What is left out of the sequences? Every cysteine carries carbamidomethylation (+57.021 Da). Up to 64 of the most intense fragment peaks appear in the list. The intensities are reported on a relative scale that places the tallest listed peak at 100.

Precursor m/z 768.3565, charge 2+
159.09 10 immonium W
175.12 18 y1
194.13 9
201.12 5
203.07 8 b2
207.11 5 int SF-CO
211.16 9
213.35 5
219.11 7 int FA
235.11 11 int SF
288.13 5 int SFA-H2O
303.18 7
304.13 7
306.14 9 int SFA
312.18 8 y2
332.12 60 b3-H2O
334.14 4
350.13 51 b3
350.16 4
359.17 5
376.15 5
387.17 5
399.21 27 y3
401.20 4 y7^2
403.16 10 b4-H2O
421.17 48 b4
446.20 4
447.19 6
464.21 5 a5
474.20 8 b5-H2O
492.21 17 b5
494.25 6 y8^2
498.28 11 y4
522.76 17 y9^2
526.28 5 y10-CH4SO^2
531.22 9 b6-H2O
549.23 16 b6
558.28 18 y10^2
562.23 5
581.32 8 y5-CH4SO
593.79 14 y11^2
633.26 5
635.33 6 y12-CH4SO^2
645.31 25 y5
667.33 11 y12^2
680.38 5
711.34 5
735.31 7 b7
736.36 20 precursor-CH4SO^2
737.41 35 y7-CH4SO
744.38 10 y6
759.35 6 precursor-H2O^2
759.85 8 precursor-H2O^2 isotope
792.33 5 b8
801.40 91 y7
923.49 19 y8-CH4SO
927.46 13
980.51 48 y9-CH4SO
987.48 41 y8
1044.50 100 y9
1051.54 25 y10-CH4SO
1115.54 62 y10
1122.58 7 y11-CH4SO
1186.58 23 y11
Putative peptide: DSFAAGWGVM(+15.99)VSHR (0.99)
Chemical formula: C67H98N20O20S; Calculated monoisotopic mass: 1534.6987 Da; Mass error: -0.2 ppm; Share of listed intensity explained: 90%; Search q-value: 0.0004

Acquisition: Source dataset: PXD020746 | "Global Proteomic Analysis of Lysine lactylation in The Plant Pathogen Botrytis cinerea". Recorded for this sample: organism: Botrytis cinerea; strain: B05.10; material: mycelium; genotype: wild type; medium: YEPD; extract: anti-lactyllysine enriched tryptic peptides. Protein cleavage by trypsin. Instrument used: Q Exactive HF. Fragmentation used: HCD.